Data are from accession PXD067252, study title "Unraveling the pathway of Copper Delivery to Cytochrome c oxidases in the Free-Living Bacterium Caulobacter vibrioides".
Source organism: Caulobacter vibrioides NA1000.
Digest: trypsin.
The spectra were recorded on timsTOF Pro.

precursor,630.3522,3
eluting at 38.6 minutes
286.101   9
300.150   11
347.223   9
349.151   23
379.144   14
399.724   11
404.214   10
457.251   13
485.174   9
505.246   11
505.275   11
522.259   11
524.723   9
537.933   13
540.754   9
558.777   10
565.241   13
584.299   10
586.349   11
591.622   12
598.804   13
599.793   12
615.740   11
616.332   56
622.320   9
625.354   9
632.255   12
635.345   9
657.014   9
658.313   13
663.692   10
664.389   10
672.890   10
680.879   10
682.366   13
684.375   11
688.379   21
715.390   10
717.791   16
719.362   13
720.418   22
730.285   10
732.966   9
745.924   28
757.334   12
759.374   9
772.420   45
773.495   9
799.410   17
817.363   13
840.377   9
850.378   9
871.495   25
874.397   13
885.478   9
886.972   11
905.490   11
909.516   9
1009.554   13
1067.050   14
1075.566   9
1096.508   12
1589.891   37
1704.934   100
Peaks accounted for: 300.150 is b3, 616.332 is y6, 625.354 is y12^2, 715.390 is y7, 745.924 is y14^2, 772.420 is y8, 871.495 is y9, 909.516 is y17^2, 1589.891 is y15, 1704.934 is y16
Putative IDs:
#1 AIDVIQQLHVGVPAATEK (very high, 99%)
Elemental formula: C84H141N23O26
Monoisotopic mass: 1888.0418 Da
Precursor error: -3.7 ppm
Intensity explained: 34%
Species: Caulobacter vibrioides
Order taken from the database: I5-Q6, Q7-H9, P13-K18